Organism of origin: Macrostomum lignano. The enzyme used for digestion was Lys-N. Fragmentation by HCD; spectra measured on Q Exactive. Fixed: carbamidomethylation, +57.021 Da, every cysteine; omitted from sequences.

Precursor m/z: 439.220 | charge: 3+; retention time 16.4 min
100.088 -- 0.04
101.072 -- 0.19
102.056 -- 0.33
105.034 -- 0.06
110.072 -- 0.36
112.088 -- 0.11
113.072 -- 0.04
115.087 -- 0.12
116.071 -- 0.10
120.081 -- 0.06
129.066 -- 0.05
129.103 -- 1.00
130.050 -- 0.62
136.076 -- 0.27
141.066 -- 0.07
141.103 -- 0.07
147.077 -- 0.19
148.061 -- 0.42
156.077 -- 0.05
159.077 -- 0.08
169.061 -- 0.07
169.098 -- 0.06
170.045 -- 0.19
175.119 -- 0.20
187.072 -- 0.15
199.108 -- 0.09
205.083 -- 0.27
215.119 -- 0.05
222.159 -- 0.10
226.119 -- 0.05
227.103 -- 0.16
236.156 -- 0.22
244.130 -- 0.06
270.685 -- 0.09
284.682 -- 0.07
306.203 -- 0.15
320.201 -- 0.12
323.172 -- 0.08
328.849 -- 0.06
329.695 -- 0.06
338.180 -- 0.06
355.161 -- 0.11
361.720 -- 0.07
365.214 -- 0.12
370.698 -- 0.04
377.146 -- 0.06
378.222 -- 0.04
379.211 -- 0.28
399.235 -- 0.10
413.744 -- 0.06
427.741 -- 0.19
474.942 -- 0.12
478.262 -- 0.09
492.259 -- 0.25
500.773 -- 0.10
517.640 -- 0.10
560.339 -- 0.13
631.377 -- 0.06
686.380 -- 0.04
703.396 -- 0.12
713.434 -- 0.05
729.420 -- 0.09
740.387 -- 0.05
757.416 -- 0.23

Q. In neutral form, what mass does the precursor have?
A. 1314.638 Da, where the mass equals 3 times (m/z − 1.00728).

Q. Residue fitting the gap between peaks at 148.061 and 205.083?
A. They sit 57.022 apart, and that matches glycine (G) (residue mass 57.021).

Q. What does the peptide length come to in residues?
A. It has 11 residues.

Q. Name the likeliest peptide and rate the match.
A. {"KQRCIAPEQGE": "near certain"}

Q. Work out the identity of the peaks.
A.
130.050,y1-H2O
148.061,y1
102.056,immonium E
379.211,b6++
205.083,y2
492.259,b8++
757.416,b6
427.741,b7++
101.072,immonium Q
187.072,y2-H2O
112.088,immonium R-NH3
355.161,int(PEQ)
729.420,a6
740.387,b6-NH3
370.698,b6-NH3++
686.380,b5

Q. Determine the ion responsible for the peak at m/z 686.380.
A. m/z 686.380 is identified as b5, representing the first 5 residues (KQRCI), charge 1+.

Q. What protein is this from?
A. POPLD domain-containing protein (A0A1I8IUB8), residues 846 to 856 (not unique: other genes encoding it, 4).

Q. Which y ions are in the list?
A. y1 and y2.

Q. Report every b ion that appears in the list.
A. b5, b6, b7 and b8.